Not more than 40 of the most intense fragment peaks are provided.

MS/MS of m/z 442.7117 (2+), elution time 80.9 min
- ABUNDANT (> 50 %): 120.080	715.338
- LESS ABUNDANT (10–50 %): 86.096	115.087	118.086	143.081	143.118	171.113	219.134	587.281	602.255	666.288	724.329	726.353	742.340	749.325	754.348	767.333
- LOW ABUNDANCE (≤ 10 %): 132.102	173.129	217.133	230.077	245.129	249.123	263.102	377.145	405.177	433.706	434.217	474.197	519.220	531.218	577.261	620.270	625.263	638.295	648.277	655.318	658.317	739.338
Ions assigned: y1 (118.086), y2 (219.134), y7 (742.340), b2 (143.081), b4 (405.177), b6 (519.220), b7 (666.288), b8 (767.333), y6-H2O (577.261), y7-H2O (724.329), b7-H2O (648.277), b8-H2O (749.325), a2 (115.087), a7 (638.295), a8 (739.338), precursor-H2O^2 (433.706), int DGG (230.077), int FT (249.123), int FD (263.102), int FDGG (377.145), Imm-F (120.080)
Rank 1: AAFDGGFTV 0.99
Modifications: none | Molecular formula: C41H57N9O13 | Share of listed intensity explained: 57% | Order not fixed by the main ion series: F3-D4

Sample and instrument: This one is from Homo sapiens. Experimental condition: run type: fraction series; strain: SK-N-MC expressing HLA-A*02:01; material: cells; health: Ewing sarcoma; treatment: untreated; extract: HLA class I peptides (bb7.2 immunoprecipitation); fraction: 3. The peptides went into the measurement without being digested by a protease. Instrument for these spectra: Orbitrap Fusion.